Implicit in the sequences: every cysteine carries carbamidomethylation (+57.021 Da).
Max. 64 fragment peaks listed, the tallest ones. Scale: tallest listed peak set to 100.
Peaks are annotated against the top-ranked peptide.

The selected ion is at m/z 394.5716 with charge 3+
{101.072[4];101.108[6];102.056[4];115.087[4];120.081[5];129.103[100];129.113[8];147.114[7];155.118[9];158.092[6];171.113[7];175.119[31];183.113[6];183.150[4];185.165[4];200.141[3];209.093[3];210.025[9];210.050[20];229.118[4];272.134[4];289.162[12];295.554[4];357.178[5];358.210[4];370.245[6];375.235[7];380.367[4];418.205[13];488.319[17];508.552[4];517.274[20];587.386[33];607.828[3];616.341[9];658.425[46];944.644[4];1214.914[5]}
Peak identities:
175.12: y1
289.16: y2
418.21: y3
517.27: y4
616.34: y5
358.21: y6^2+
370.25: b3
158.09: y1-NH3
272.13: y2-NH3
101.07: imm(Q)
101.11: imm(K)
102.06: imm(E)
129.11: imm(R)
Leading candidate: LKQPVVVENR
Est. probability: 0.98
Runners-up: none in contention
Modified residues: none
Mass error: +0.1 ppm
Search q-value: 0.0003
Neutral mass: 1180.693 Da

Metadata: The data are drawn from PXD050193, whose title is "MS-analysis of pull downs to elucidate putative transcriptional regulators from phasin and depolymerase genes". Sample from Cupriavidus necator H16. Sample conditions: strain: Re2058/pCB113 (derived from H16); material: promoter pull-down eluate from crude protein extract; medium: mineral salts medium with canola oil and urea; treatment: promoter DNA pull-down. Cleavage enzyme: trypsin. Note that the instrument was Q Exactive HF. Multiply charged fragments may be listed at their singly charged m/z, since the data were charge-deconvoluted.